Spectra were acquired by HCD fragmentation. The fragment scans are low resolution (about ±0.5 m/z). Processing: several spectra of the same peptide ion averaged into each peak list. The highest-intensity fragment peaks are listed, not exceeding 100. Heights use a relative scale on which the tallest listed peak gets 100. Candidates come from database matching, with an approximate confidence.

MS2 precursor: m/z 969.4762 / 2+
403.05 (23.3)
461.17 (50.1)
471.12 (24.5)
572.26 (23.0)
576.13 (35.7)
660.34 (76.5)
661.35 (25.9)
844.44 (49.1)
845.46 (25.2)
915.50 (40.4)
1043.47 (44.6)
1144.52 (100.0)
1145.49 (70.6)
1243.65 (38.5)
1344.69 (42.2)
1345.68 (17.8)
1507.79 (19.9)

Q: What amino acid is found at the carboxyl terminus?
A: Lysine [K].

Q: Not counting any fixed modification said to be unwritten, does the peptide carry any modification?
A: No modification to report.

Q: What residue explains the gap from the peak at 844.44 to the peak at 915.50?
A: The gap amounts to 71.06; the matching residue is alanine (A) at residue mass 71.04.

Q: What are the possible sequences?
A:
1. AETEYTVTQALAAQEANK - 99%

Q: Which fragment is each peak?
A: a4+ 403.05, y4+ 461.17, y5-NH3+ 572.26, b5-H2O+ 576.13, y6+ 660.34, y6+ 13C 661.35, y8+ 844.44, y8+ 13C 845.46, y9+ 915.50, y10+ 1043.47, y11+ 1144.52, y11+ 13C 1145.49, y12+ 1243.65, y13+ 1344.69, y13+ 13C 1345.68, y14+ 1507.79

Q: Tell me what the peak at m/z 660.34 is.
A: The identity of the m/z 660.34 peak is y6+: the last 6 residues (AQEANK), charge 1+.

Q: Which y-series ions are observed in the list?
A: y4, y6, y8, y9, y10, y11, y12, y13 and y14.

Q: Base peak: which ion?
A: You are looking at y11+ at m/z 1144.52, which corresponds to the last 11 residues (TQALAAQEANK), charge 1+.